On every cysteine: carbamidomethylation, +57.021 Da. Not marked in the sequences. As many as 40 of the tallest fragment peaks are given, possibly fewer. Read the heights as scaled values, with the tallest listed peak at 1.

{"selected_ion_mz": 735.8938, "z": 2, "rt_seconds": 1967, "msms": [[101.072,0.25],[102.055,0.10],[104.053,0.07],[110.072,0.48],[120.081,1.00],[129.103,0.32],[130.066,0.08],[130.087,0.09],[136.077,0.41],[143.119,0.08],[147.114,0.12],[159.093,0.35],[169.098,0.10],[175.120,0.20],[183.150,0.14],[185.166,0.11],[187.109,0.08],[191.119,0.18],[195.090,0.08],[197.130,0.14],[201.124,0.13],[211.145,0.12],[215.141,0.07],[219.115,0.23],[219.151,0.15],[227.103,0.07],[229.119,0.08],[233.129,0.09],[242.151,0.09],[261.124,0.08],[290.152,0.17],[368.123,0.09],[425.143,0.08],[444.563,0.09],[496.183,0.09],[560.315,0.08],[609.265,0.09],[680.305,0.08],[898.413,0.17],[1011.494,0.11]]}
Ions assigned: 219.115 = b2 +FA, 290.152 = b3 +A, 898.413 = b9, 1011.494 = b10 +L, 201.124 = y2-H2O, 191.119 = a2, 242.151 = LAG internal, 368.123 = HDD internal, 425.143 = GHDD internal, 101.072 = immonium Q, 110.072 = immonium H, 120.081 = immonium F
Hits: {"FAALAGHDDLLQLS": "35%"}
Observed mass: 1469.773 Da

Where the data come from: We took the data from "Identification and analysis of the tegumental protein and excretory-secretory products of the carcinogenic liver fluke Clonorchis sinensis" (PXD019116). Species listed for the study: Rattus norvegicus and Clonorchis sinensis. The sample: time: adult stage. Proteolytic enzyme: trypsin. The instrument was LTQ Orbitrap Elite.